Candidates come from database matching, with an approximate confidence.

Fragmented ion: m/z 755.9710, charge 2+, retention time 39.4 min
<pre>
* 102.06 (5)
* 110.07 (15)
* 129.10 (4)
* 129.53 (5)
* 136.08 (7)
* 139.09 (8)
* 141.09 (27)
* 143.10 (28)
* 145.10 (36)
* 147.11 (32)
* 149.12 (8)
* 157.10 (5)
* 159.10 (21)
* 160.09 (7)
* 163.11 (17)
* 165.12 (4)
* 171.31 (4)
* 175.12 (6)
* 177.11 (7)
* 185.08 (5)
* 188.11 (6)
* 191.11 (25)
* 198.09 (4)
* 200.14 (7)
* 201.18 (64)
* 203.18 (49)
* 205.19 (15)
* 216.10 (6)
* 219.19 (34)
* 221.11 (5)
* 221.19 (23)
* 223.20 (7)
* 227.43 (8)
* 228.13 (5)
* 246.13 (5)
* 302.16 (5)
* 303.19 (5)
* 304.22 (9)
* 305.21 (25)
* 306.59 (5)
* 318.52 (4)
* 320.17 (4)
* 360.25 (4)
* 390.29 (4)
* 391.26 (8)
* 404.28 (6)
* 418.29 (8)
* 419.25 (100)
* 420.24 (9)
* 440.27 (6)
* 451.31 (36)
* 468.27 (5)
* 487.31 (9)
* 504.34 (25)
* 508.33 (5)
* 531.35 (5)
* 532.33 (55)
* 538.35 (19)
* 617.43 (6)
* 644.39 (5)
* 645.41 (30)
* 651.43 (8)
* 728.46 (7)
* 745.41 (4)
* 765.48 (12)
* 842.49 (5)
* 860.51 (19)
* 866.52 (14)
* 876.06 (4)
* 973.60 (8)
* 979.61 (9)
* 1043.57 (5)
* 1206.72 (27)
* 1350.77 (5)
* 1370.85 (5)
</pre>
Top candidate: (+304.21)-NIITNLSK(+304.21) [0.99]
Mods: an iTRAQ 8-plex tag on the N-terminus and an iTRAQ 8-plex tag on K8
Backbone bonds with an ion: 7 of 7
Fragment ions:
ion	m/z
a1	391.26
b1	419.25
y1	451.31
a2	504.34
b2	532.33
y2	538.35
a3	617.43
b3	645.41
y3	651.43
b4-H2O	728.46
y4	765.48
b5-H2O	842.49
b5	860.51
y5	866.52
b6	973.60
y6	979.61

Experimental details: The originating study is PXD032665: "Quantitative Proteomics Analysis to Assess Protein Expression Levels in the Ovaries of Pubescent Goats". Species of origin: Capra hircus. The study compares ovarian protein abundance between prepubertal and pubertal goats of an indigenous breed to find proteins linked to puberty onset. Left ovaries from three prepubertal and three pubertal goats were labelled with iTRAQ, pooled and analysed together by LC-MS/MS. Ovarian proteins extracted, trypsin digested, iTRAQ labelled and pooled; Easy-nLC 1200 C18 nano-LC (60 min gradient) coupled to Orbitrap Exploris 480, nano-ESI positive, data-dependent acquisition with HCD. Protease for the digest: trypsin.